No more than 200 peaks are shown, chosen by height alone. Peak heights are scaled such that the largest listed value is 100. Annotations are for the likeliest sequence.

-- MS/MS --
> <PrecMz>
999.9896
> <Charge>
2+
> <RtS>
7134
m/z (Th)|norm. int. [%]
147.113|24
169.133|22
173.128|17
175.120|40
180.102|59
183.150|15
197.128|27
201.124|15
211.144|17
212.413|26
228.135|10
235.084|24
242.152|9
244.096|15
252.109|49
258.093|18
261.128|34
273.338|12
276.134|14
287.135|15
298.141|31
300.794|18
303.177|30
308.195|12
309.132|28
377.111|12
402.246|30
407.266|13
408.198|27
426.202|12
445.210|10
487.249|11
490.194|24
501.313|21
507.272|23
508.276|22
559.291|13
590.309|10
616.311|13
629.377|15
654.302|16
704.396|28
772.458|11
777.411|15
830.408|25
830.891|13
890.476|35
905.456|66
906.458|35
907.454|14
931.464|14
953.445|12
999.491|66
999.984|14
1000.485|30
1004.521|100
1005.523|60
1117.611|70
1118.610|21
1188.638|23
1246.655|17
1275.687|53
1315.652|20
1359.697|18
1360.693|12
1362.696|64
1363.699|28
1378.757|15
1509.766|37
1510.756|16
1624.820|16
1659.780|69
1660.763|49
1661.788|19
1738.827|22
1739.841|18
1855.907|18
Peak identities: y1 175.120, y2 303.177, y3 402.246, y4 501.313, y5 629.377, y7 890.476, y8 1004.521, y9 1117.611, y10 1188.638, y11 1275.687, y12 1362.696, y13 1509.766, y14 1624.820, y15 1738.827, b2 261.128, b4 490.194, b2-CH4SO 197.128, precursor(2+) 999.984, int. M[+15.9949]ND 377.111, precursor(2+) isotope 1000.485, y8 isotope 1005.523, y9 isotope 1118.610, y12 isotope 1363.699, y15 isotope 1739.841
Peptide: LM[+15.9949]NDFSSALNNFQVVQR - near certain
PTMs: oxidation on M2
Share of listed intensity explained: 41%
Bonds covered: 14 of 16
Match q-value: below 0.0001
Protein: Syntaxin-12 (Stx12, G3V7P1)
Taxon: Rattus norvegicus
Precursor neutral mass: 1997.965 Da

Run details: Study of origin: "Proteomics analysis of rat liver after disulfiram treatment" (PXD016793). The origin of the sample is Rattus norvegicus. The sample: strain: Sprague-Dawley; material: liver; treatment: none (standard diet alone); dose: 0 mg/kg body weight; medium: standard diet; time: 12 weeks. The proteins were cleaved with trypsin. Fragmentation was carried out by HCD, with Q Exactive as the instrument.